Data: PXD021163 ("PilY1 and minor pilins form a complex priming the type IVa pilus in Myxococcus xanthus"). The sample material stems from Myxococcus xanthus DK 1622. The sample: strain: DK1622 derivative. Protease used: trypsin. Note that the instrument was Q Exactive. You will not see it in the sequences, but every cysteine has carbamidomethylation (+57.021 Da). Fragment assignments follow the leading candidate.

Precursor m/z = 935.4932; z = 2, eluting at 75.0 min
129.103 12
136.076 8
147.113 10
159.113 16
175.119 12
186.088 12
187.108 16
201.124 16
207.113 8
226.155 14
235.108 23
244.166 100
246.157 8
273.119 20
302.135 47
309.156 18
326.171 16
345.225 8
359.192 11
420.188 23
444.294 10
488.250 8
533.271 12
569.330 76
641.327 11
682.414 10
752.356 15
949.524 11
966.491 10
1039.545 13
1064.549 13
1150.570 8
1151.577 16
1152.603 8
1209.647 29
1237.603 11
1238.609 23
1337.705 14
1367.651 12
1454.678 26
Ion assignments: y2 at 244.166; y5 at 569.330; y11 at 1209.647; b2 at 235.108; b4 at 420.188; internal SGQ at 273.119; internal PID at 326.171; y12 at 1337.705; y2-18 at 226.155; y9 at 1039.545; internal GQ at 186.088; b5 at 533.271; y1-18 at 129.103; y3 at 359.192; y1 at 147.113; y6 at 682.414; a2 at 207.113
Match: FSGQLQGLENNLPIDPK
Probability: 0.99
Matched intensity: 55%